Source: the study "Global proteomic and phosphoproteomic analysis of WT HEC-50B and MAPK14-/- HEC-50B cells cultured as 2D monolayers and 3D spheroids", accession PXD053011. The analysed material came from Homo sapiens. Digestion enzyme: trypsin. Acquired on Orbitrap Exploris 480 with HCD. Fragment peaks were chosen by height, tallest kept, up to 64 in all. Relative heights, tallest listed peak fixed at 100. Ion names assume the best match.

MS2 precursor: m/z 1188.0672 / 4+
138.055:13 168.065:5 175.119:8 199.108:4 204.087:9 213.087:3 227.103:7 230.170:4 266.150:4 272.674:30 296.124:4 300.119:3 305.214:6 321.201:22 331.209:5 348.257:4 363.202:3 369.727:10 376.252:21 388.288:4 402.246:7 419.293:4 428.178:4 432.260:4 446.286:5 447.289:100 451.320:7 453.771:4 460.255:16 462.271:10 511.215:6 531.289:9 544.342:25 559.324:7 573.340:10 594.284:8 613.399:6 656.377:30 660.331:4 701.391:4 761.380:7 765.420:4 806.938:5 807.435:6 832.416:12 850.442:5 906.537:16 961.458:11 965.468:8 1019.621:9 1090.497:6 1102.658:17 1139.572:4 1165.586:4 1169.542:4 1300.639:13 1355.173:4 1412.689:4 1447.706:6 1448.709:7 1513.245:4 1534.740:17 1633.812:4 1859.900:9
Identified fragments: 175.119 [y1] | 331.209 [y3] | 402.246 [y4] | 531.289 [y5] | 266.150 [y5 2+] | 660.331 [y6] | 761.380 [y7] | 832.416 [y8] | 961.458 [y9] | 1090.497 [y10] | 594.284 [y11 2+] | 1300.639 [y12] | 1447.706 [y13] | 1534.740 [y14] | 1633.812 [y15] | 1859.900 [y17] | 376.252 [b1] | 447.289 [b2] | 544.342 [b3] | 906.537 [b7] | 1019.621 [b8] | 1169.542 [y11-H2O] | 1355.173 [y22-H3PO4 2+] | 1102.658 [b9-H3PO4] | 348.257 [a1] | 419.293 [a2] | 199.108 [internal-TP] | 213.087 [internal-PD] | 227.103 [internal-PE] | 300.119 [internal-PDS] | 363.202 [internal-APPP] | 428.178 [internal-PDSQ] | 460.255 [internal-PPPPA] | 573.340 [internal-PPPPAL] | 305.214 [cleaved tag] | 1448.709 [y13 13C]
Hits:
1) [+304.2071]-AAPPPPALT[+79.9663]PDSQTVDS[+79.9663]SC[+57.0215]K[+304.2071]TPEVSFLPEEATEEAGVR 0.30
2) [+304.2071]-AAPPPPALT[+79.9663]PDSQTVDSS[+79.9663]C[+57.0215]K[+304.2071]TPEVSFLPEEATEEAGVR 0.25
3) [+304.2071]-AAPPPPALT[+79.9663]PDSQTVDSSC[+57.0215]K[+304.2071]T[+79.9663]PEVSFLPEEATEEAGVR 0.25
4) [+304.2071]-AAPPPPALTPDS[+79.9663]QTVDS[+79.9663]SC[+57.0215]K[+304.2071]TPEVSFLPEEATEEAGVR 0.05
Measured neutral mass: 4748.240 Da